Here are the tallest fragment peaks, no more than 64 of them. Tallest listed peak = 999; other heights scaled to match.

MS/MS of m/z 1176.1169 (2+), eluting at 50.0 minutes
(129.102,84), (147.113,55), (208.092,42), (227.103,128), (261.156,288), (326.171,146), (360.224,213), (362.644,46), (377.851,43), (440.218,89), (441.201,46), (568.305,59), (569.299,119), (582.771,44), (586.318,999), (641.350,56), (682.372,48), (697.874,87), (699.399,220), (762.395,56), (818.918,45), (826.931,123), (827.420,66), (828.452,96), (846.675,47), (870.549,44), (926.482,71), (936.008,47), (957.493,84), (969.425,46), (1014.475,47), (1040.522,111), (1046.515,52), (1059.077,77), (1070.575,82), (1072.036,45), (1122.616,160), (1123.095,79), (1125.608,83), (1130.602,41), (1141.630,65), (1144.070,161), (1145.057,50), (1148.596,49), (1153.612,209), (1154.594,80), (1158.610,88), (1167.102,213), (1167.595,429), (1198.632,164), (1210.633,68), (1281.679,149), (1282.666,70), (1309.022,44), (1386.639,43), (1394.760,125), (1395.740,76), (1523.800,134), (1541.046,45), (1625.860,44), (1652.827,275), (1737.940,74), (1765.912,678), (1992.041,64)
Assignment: SFSTFRSLNIGALEELPEVNK 0.99
Modified residues: none
Monoisotopic mass: 2350.2169 Da
Assignments: y1 (147.113) | y2 (261.156) | y3 (360.224) | y5 (586.318) | y6 (699.399) | y7 (828.452) | y8 (957.493) | y9 (1070.575) | y10 (1141.630) | y11 (1198.632) | y15 (1625.860) | y19++ (1059.077) | b8 (926.482) | b9 (1040.522) | b10 (1153.612) | b11 (1210.633) | b12 (1281.679) | b13 (1394.760) | b13++ (697.874) | b14 (1523.800) | b14++ (762.395) | b15 (1652.827) | b15++ (826.931) | b16 (1765.912) | b18 (1992.041) | y1-H2O (129.102) | y5-H2O (568.305) | y5-NH3 (569.299) | y6-NH3 (682.372) | a10 (1125.608) | precursor-H2O++ (1167.102) | precursor-NH3++ (1167.595) | int(PE) (227.103) | int(PEV) (326.171) | int(PEVN) (440.218)

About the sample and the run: Recorded for this sample: run type: standard. Fragmentation was done with HCD. No biological sample was used; the peptides were synthesised.